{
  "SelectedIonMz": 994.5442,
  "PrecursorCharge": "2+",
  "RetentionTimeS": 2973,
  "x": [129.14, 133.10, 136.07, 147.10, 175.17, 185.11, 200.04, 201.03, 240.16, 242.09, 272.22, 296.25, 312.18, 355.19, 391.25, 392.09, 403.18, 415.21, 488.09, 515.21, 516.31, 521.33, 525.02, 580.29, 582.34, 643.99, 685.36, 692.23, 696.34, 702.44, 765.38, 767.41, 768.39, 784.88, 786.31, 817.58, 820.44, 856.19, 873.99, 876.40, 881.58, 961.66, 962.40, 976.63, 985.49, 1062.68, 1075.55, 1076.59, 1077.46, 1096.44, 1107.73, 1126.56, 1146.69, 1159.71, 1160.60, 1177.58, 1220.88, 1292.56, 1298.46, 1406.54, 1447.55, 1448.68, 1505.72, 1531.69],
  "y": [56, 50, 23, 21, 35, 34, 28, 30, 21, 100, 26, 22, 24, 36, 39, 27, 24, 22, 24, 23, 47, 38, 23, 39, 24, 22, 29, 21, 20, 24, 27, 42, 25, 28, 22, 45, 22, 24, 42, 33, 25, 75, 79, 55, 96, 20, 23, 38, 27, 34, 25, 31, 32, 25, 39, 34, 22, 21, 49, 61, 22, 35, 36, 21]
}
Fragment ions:
129.14 y1-H2O
147.10 y1
242.09 b2
355.19 b3
521.33 y4
525.02 y9^2
582.34 b5
696.34 b6
765.38 y6
817.58 y14^2
873.99 y15^2
985.49 prec-H2O^2
1177.58 y10
1292.56 y11
1406.54 y12
1505.72 y13
Proposed sequence: LQIKVNDEGIIEDARFK
Match confidence: firm, 99%
Calculated monoisotopic mass: 1987.0738 Da; Matched intensity: 31%; Bonds covered: 10 of 16; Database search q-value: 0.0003; Measured neutral mass: 1987.074 Da; Order not shown by the fragments: L1-Q2, G9-I11, E12-D13, A14-F16

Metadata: Digestion protease: trypsin. The spectra come from Orbitrap Fusion, and fragmentation was by HCD. Fragment masses are of low resolution, good to about 0.5 m/z.